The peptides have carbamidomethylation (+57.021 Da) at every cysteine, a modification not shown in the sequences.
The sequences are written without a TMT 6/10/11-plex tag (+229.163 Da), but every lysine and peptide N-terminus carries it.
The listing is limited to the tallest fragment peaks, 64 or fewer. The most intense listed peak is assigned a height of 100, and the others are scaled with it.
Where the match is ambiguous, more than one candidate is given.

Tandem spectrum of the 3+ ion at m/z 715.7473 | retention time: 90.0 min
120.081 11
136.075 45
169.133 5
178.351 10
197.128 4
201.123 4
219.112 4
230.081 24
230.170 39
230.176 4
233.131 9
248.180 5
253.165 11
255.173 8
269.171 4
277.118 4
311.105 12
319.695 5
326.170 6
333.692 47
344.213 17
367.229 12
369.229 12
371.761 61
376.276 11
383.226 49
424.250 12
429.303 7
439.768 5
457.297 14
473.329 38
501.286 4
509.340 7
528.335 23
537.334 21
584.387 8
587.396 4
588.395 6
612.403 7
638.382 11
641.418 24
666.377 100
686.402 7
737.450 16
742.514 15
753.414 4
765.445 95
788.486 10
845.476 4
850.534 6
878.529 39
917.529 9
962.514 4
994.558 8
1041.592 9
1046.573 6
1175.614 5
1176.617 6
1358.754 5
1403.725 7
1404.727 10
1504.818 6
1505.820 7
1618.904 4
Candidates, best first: {"NLALFEEELDIRPK": "99%"}
PTMs: only the fixed ones
Elemental formula: C92[13C]8H163N21[15N]2O28
Bond coverage: 11 of 13
Fragment matches: 120.081 F immonium | 230.170 cleaved tag | 344.213 b1 | 371.761 y4²⁺ | 376.276 y1 | 429.303 a2 | 457.297 b2 | 473.329 y2 | 528.335 b3 | 612.403 y3-NH3 | 641.418 b4 | 742.514 y4 | 788.486 b5 | 917.529 b6 | 1046.573 b7 | 1175.614 b8 | 1176.617 b8 M+1 | 1403.725 b10 | 1404.727 b10 M+1 | 1504.818 y10 | 1505.820 y10 M+1

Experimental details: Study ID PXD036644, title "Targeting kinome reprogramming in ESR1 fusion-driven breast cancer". Species listed for the study: Homo sapiens and Mus musculus. Conditions of this sample: material: patient-derived xenograft tumor; clinical group: ER-positive breast cancer; fraction: 05. Enzyme used for proteolysis: trypsin. How were the spectra acquired? On LTQ Orbitrap, using HCD.